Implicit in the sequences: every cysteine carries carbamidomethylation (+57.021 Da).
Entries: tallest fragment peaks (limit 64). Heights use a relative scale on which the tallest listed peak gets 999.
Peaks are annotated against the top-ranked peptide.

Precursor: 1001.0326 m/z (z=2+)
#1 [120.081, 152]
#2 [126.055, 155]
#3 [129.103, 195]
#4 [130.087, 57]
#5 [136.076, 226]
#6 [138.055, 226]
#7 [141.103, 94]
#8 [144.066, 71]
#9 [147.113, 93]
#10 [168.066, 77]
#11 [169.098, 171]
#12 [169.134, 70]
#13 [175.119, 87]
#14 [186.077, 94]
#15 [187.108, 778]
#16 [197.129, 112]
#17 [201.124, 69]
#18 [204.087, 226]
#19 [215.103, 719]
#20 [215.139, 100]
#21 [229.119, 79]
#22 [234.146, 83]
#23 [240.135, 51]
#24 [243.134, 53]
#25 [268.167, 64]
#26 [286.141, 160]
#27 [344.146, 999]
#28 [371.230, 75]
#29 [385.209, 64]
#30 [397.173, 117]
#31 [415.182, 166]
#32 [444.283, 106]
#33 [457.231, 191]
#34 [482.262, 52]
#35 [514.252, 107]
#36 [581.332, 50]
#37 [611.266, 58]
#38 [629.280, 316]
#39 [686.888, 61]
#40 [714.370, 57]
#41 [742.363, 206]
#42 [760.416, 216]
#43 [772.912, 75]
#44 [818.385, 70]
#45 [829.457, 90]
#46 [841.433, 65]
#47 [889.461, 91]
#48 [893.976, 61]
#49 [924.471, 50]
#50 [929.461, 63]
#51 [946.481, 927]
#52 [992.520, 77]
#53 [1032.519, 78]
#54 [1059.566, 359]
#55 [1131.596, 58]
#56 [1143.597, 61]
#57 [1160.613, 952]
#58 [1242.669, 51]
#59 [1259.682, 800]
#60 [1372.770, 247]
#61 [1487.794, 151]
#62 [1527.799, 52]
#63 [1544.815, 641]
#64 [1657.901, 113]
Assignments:
m/z 129.103: y1-H2O
m/z 130.087: y1-NH3
m/z 147.113: y1
m/z 187.108: a2
m/z 197.129: int TI-H2O
m/z 201.124: int VT
m/z 215.103: b2
m/z 215.139: int TI
m/z 229.119: int VE
m/z 234.146: y2
m/z 243.134: int EI
m/z 286.141: int IGD
m/z 344.146: b3
m/z 371.230: int VTIG
m/z 385.209: int GDIV
m/z 415.182: int EIGD
m/z 444.283: y4
m/z 457.231: b4
m/z 514.252: b5
m/z 611.266: b6-H2O
m/z 629.280: b6
m/z 686.888: y12 2+
m/z 714.370: a7
m/z 742.363: b7
m/z 760.416: y6
m/z 772.912: y14 2+
m/z 829.457: y15 2+
m/z 841.433: b8
m/z 889.461: y7
m/z 893.976: y16 2+
m/z 924.471: b9-H2O
m/z 929.461: y8-NH3
m/z 946.481: y8
m/z 1059.566: y9
m/z 1143.597: y10-NH3
m/z 1160.613: y10
m/z 1259.682: y11
m/z 1372.770: y12
m/z 1487.794: y13
m/z 1527.799: y14-NH3
m/z 1544.815: y14
m/z 1657.901: y15
Shortlist: {"DVEIGDIVTIGECRPLSK": 0.99}
Theoretical neutral mass: 2000.0248 Da | Cleavages seen: 14 of 17 | Measured neutral mass: 2000.051 Da | Residues the ladder does not order: D1-V2, C13-R14, P15-L16

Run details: The sample was sourced from Bombyx mori. Sample details: extract: HILIC glycopeptide enrichment, trypsin in-solution digest. Proteins were subjected to digestion with trypsin. Tandem mass spectra were obtained on Q Exactive HF by means of HCD fragmentation.